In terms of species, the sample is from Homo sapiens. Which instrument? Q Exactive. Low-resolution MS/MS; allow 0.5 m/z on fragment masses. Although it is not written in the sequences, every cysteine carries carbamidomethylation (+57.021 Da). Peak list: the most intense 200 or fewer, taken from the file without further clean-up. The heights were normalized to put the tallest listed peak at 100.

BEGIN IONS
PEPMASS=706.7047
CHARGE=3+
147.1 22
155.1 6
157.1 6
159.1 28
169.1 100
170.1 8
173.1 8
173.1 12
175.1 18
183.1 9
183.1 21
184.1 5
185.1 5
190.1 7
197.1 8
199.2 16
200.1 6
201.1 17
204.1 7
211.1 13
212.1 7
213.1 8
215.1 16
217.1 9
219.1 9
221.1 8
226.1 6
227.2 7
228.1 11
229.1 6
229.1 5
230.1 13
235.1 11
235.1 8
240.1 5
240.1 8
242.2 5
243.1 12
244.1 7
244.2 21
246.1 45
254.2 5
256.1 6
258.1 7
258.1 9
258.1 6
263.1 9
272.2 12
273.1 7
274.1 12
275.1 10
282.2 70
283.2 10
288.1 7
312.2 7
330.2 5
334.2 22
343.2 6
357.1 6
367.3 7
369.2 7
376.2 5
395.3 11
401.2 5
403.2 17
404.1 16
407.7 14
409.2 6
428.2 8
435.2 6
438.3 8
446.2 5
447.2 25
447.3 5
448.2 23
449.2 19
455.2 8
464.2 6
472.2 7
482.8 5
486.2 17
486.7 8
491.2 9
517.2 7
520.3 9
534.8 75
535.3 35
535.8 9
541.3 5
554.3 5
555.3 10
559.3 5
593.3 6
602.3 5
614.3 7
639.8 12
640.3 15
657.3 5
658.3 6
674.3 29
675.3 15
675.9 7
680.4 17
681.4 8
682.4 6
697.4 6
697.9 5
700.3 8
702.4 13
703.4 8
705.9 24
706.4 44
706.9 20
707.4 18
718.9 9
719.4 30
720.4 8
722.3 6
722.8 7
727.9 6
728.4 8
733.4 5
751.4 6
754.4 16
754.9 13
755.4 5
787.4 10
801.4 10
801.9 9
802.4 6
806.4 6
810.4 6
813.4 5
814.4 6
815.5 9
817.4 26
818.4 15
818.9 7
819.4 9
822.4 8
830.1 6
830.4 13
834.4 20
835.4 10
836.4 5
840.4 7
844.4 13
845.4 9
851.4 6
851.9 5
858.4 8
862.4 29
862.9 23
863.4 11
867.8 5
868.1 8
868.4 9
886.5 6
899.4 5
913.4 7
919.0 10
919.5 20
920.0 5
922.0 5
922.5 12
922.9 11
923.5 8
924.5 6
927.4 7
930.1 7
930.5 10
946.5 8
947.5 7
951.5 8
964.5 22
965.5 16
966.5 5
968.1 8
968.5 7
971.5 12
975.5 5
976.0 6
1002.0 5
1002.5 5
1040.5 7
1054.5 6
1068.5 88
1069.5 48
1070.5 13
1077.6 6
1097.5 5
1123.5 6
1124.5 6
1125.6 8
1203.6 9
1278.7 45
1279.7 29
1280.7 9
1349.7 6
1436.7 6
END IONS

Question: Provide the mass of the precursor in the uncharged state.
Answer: Neutral mass: 2117.092 Da; formula: (m/z − 1.00728) × 3.

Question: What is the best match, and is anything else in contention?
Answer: WLY[Phospho]HLEKQTALLGGPRR
Chance of being right: 95%

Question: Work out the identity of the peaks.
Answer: 175.1 = y1, 428.2 = y3, 1068.5 = y10, 534.8 = y10^2, 680.4 = b4, 922.5 = b6, 640.3 = b9^2, 817.4 = b13^2, 282.2 = b2-H2O, 159.1 = Imm-W, 681.4 = b4+i, 1069.5 = y10+i

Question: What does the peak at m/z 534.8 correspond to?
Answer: For m/z 534.8, the assignment is y10^2: the last 10 residues (QTALLGGPRR), charge 2+.

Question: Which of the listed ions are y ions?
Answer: y1, y3 and y10.

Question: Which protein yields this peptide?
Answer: Pleckstrin homology domain-containing family N member 1 (PLEKHN1, Q494U1), residues 181 to 197.

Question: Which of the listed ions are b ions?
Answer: b4, b6, b9 and b13.